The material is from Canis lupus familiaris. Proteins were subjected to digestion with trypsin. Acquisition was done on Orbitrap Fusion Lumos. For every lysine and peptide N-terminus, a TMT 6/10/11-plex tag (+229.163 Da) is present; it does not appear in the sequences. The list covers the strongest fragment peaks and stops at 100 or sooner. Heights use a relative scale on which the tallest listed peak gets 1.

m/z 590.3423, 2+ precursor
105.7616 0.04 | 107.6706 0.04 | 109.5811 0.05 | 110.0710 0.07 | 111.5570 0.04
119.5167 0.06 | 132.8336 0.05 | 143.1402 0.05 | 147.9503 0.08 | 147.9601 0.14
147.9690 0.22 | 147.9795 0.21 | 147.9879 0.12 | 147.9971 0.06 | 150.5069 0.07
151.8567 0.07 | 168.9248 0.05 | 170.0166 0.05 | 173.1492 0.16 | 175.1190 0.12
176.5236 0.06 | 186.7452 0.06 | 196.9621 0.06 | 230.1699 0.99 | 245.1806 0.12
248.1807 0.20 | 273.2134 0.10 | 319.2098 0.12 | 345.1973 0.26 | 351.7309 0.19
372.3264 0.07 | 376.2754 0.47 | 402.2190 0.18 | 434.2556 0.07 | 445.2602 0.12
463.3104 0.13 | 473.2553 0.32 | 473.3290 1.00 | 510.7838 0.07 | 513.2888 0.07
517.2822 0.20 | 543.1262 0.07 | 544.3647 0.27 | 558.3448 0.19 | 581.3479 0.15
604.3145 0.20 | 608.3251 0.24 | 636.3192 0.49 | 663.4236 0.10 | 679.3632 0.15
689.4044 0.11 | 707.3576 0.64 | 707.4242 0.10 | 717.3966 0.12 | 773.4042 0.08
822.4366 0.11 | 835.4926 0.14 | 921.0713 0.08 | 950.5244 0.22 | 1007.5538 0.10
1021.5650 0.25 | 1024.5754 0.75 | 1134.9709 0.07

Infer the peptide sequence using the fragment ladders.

The neutral mass of the precursor (m/z 590.3423, 2+) is 1178.670 Da.

We read the y series from the C-terminus, starting from water plus a proton (19.018):
y1 376.2754: +357.2576 = K(+229.16)
y2 473.3290: +97.0536 = P
y3 544.3647: +71.0357 = A
y4 707.4242: +163.0595 = Y
y ion 835.4926: +128.0684 = a gap that could be Q, or A + G
Going from the last y ion to the whole peptide (MH+): 344.18 = D with the terminal +229.16

The b series is read from the N-terminus and starts from a proton (1.007):
b1 345.1973: +344.1900 = D with the terminal +229.16
b2 402.2190: +57.0217 = G
b3 473.2553: +71.0363 = A
b4 636.3192: +163.0639 = Y
b5 707.3576: +71.0384 = A
Step from the last b ion to MH+ less water: 454.31 = a gap that could be K(+229.16) + P

The matching sequence is DGAYAPK, which has a calculated mass of 1178.670 Da.

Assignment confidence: 99%
Assignments:
mz,ion
376.2754,y1
473.3290,y2
544.3647,y3
707.4242,y4
835.4926,y6
345.1973,b1
402.2190,b2
473.2553,b3
636.3192,b4
707.3576,b5
445.2602,a3
608.3251,a4
679.3632,a5
230.1699,whole tag